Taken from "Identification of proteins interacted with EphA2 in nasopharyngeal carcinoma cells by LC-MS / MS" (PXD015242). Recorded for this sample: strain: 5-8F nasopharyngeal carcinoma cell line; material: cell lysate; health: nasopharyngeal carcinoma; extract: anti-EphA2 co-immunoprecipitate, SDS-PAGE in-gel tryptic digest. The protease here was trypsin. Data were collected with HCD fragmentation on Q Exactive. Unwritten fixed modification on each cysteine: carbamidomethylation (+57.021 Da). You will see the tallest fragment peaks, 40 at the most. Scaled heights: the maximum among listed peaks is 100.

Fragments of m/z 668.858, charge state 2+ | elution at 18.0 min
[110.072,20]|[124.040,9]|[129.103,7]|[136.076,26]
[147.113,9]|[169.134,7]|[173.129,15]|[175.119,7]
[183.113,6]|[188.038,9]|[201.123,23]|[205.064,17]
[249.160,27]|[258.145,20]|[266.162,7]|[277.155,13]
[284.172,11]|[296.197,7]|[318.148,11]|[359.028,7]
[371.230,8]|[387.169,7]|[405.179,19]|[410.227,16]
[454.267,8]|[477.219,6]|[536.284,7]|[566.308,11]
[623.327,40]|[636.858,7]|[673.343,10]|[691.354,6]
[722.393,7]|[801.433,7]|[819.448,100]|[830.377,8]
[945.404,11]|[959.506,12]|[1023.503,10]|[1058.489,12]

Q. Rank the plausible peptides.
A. ISLGM(ox)PVGPNAHK [0.99]

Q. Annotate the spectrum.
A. y8 (819.448) | y6 (623.327) | b2 (201.123) | imm. H (110.072) | int SLG (258.145) | int SLGM(ox) (405.179) | int GM(ox) (205.064) | y8++ (410.227) | a2 (173.129) | y10-CH4SO (959.506) | y2 (284.172) | int LGM(ox) (318.148) | y5 (566.308) | y10 (1023.503) | y1 (147.113) | b5-CH4SO (454.267) | b4 (371.230) | p-CH4SO++ (636.858) | y7 (722.393) | int PVGPNA (536.284) | y2-H2O (266.162) | b3-H2O (296.197) | y1-H2O (129.103) | b2-H2O (183.113)

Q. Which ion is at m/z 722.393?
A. m/z 722.393 is labelled y7, which refers to the last 7 residues (VGPNAHK), charge 1+.

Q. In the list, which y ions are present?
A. y1, y2, y5, y6, y7, y8 and y10.

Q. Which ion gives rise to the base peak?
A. m/z 819.448, ion y8, the last 8 residues (PVGPNAHK), charge 1+.